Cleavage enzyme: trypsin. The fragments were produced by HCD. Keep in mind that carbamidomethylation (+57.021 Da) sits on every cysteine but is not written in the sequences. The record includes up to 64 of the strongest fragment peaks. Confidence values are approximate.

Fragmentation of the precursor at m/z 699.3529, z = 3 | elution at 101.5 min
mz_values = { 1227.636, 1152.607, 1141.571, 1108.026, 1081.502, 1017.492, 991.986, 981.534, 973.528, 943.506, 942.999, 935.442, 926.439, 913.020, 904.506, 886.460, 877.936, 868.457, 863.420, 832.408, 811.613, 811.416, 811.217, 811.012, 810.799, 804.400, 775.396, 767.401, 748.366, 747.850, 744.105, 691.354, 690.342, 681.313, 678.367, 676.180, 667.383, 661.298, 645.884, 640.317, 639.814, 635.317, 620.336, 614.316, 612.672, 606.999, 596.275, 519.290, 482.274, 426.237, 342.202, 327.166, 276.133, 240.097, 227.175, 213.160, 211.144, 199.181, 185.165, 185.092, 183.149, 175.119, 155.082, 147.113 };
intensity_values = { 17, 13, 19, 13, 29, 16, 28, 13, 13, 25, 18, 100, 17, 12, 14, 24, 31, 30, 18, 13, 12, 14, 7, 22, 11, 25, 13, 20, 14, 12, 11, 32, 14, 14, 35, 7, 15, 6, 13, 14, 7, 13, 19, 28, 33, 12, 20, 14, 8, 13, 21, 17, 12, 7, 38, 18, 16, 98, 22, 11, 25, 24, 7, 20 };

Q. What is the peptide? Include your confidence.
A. LLDFLDTHCITFTTAATR 99%

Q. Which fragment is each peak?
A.
ion	m/z
y1+	175.119
a2+	199.181
b2+	227.175
b3+	342.202
y9-H2O++	482.274
y5+	519.290
y6+	620.336
y11++	639.814
y12++	690.342
y13++	747.850
y7+	767.401
y14++	804.400
y8+	868.457
y15++	877.936
y16-H2O++	926.439
y16++	935.442
y9+	981.534
y17++	991.986
y10+	1141.571

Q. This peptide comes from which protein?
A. Structure-specific endonuclease subunit SLX4 (SLX4, Q8IY92), residues 1797 to 1814.

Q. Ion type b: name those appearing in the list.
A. b2 and b3.